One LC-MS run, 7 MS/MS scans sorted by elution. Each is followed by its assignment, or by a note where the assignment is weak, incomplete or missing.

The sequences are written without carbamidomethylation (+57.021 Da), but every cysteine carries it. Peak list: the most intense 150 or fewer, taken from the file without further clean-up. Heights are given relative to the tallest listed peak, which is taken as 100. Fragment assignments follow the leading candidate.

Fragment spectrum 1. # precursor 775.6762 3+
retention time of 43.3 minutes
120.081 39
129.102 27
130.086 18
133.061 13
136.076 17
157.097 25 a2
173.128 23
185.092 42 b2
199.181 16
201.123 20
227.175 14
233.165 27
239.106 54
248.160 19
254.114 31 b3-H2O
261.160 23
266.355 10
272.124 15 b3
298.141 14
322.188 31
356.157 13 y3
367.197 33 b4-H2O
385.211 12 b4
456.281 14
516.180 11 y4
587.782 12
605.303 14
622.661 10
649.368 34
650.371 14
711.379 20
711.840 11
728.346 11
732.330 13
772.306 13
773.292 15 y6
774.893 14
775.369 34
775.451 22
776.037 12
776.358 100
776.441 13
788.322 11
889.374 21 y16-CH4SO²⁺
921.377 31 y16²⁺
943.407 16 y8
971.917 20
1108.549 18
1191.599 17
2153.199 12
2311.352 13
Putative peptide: SPSIVLADADM[Oxidation]EHAVEQCHEA
Probability: 90%

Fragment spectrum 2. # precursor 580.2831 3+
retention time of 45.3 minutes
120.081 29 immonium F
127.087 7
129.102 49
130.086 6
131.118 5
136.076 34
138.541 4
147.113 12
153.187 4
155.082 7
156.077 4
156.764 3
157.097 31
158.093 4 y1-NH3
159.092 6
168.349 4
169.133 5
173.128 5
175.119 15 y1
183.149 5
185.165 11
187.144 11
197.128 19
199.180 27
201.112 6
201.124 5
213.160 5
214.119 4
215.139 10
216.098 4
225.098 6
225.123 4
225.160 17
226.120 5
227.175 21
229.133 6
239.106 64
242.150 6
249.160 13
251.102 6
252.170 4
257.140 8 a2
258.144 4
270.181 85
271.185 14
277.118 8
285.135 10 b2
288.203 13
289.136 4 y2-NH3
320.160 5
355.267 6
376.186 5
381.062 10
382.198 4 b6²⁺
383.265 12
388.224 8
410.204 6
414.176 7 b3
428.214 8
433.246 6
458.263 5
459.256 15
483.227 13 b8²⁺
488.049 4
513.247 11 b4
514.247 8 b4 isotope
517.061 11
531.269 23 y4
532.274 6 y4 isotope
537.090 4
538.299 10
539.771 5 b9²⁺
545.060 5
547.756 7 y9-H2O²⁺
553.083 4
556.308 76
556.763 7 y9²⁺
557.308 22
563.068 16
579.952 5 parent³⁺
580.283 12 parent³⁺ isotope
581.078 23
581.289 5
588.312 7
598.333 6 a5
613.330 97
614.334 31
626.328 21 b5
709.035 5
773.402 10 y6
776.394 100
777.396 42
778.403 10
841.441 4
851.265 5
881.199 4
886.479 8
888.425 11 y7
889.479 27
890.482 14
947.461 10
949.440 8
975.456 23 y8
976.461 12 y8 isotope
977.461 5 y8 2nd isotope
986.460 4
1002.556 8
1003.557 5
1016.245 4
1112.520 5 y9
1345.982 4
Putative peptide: HFEVLHSDLEPQMR at M+1
Probability: 99%

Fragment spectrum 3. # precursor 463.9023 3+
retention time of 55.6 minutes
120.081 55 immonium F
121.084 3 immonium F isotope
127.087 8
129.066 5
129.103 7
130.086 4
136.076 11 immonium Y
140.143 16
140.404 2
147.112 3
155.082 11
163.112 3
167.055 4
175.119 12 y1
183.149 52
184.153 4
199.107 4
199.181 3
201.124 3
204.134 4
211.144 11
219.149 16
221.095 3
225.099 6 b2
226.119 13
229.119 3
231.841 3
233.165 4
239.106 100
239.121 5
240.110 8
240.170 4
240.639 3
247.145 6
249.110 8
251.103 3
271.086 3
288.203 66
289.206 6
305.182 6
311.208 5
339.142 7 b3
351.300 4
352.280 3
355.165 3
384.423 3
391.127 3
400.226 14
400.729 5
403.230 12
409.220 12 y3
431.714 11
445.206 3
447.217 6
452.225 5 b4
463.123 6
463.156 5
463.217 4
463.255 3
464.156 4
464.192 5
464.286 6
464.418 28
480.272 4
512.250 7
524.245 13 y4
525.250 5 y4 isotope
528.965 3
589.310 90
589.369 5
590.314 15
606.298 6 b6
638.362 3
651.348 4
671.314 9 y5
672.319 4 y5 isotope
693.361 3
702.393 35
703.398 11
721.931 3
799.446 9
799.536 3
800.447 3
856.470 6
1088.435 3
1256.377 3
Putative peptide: SHNLPGLFDYAR
Probability: 95%

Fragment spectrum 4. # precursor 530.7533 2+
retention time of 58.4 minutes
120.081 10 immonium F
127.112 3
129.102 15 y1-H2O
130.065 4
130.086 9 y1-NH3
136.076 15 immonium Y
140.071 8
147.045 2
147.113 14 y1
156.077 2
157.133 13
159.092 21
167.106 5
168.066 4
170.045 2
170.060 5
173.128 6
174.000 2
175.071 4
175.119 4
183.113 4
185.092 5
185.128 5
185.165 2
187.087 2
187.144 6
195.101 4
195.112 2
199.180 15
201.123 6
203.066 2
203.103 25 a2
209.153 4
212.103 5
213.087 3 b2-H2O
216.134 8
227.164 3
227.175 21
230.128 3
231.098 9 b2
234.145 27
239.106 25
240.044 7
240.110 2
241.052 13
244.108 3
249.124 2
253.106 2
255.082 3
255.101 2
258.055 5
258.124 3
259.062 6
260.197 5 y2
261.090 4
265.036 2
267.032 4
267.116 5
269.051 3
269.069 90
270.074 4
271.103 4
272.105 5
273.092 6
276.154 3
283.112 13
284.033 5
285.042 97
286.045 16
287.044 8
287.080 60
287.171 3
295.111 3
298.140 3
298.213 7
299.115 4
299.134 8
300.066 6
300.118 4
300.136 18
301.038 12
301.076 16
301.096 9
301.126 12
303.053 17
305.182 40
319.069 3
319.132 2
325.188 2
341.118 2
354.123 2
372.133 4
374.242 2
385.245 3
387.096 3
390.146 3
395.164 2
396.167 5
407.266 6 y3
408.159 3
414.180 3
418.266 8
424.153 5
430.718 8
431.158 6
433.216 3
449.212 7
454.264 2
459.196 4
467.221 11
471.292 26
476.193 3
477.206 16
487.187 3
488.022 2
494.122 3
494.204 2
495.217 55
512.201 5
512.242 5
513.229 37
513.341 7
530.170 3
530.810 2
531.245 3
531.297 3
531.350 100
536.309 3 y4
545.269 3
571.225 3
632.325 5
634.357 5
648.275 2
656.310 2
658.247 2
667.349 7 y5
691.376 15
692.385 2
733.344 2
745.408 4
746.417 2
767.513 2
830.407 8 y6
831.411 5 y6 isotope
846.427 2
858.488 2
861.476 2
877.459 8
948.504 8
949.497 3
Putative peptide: TEYMEFLK
Probability: 70%

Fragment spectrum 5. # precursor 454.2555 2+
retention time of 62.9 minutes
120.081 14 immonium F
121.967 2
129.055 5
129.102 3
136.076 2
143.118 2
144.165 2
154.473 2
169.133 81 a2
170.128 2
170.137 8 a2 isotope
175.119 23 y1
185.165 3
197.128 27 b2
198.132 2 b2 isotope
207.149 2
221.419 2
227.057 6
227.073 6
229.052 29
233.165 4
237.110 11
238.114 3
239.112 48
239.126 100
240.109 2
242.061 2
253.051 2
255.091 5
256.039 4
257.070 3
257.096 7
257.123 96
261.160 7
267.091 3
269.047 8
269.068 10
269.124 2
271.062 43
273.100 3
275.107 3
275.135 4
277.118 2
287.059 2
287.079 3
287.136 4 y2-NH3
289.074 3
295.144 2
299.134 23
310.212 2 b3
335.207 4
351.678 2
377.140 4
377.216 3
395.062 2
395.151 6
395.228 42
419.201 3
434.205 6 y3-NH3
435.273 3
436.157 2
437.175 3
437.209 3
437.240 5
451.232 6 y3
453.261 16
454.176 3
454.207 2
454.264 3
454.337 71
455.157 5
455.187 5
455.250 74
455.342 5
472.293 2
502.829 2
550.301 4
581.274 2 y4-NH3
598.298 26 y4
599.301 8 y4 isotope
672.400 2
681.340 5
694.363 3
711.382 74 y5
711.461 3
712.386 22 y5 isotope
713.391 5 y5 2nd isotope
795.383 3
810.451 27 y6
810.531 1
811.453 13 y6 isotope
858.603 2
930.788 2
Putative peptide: PVLFFER
Probability: 98%

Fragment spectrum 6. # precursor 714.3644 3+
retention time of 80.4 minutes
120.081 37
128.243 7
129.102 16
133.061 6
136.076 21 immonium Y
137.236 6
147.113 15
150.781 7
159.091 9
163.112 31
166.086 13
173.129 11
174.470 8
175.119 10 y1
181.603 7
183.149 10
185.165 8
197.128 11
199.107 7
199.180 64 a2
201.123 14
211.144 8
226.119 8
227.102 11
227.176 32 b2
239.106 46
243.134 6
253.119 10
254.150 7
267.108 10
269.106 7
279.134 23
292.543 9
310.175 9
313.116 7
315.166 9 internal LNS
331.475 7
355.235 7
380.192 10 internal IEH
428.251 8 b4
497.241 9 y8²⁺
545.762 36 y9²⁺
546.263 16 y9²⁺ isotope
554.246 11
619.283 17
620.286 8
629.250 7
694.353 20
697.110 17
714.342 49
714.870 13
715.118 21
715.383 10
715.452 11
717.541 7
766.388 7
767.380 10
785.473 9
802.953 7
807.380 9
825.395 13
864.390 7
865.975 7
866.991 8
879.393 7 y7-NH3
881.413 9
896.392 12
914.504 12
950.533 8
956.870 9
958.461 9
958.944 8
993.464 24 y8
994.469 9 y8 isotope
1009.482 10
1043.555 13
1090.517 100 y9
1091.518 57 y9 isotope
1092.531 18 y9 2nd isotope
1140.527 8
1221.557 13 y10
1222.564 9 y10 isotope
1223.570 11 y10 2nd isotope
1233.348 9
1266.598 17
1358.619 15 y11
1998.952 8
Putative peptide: LLNSIIEHMPPESVDQYR
Probability: 90%

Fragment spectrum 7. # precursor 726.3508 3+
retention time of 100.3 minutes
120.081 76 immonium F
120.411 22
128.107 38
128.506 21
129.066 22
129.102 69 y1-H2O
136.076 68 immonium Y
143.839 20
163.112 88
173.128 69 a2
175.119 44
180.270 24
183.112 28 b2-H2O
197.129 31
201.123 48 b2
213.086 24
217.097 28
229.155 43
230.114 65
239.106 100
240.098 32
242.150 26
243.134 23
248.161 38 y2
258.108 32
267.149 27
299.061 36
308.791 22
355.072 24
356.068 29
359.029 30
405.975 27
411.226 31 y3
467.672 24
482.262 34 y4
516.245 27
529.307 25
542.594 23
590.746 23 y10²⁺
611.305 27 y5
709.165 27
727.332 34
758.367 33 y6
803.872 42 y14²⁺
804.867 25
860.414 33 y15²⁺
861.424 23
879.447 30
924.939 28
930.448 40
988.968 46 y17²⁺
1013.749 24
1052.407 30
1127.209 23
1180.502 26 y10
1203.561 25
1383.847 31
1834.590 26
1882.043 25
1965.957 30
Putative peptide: VTEQLIEAINNGDFEAYTK + a sodium ion in place of a proton (+21.982 Da) (site open)
Probability: 90%

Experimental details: This one is from Homo sapiens. The sample: strain: SMS-CTR; material: rhabdomyosarcoma cell line; genotype: HRAS Q61K mutant; extract: multiplexed kinase inhibitor bead enrichment. The protein sample was treated with trypsin for digestion. Fragmentation: HCD; instrument: Q Exactive HF.